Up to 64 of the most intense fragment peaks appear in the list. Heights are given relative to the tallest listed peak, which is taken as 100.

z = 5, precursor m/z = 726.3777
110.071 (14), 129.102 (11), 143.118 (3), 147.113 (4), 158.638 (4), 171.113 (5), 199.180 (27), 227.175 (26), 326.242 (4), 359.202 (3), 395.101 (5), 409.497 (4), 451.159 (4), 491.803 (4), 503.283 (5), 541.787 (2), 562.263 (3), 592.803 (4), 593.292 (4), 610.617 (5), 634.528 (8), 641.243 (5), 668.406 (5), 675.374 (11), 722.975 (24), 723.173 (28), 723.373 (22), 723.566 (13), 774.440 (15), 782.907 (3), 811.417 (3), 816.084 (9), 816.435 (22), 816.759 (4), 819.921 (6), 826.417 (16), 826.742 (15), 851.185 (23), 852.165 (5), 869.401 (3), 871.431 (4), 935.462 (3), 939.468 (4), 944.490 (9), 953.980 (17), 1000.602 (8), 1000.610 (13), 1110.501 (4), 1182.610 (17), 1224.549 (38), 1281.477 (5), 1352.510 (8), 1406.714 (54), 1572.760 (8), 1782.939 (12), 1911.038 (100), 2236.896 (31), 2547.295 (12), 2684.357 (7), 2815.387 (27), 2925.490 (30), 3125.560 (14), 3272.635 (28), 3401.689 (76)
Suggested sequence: LLEKDVNPGGKEETPGQRPAVTETHQLAELNEK (90%)
Monoisotopic mass: 3626.8540 Da
Explained intensity: 53%
Bonds covered: 12 of 32
Neutral mass: 3626.852 Da
Peak annotations: immonium H (110.071) | y1-H2O (129.102) | internal-AV-CO (143.118) | y1 (147.113) | internal-AV (171.113) | a2 (199.180) | b2 (227.175) | y4 (503.283) | precursor-NH3^5 (722.975) | precursor-NH3^5 isotope (723.173) | precursor-NH3^5 2nd isotope (723.373) | y14-H2O++ (782.907) | b23+++ (816.084) | y7 (816.435) | y22+++ (826.417) | y26+++ (939.468) | y8 (944.490) | y10 (1182.610) | b26++ (1406.714) | y29++ (1572.760) | b24 (2547.295) | b25 (2684.357) | b27 (2925.490) | b29 (3125.560) | y30 (3272.635) | y31 (3401.689)

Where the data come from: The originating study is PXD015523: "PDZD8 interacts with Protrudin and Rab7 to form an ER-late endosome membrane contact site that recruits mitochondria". The sample was prepared from Homo sapiens. The sample: strain: HCT116; material: cells; treatment: DSP crosslinking; extract: immunoprecipitation, on-bead tryptic digest. The digest was prepared with trypsin. Note that the instrument was Q Exactive Plus. Multiply charged fragments may be listed at their singly charged m/z, since the data were charge-deconvoluted.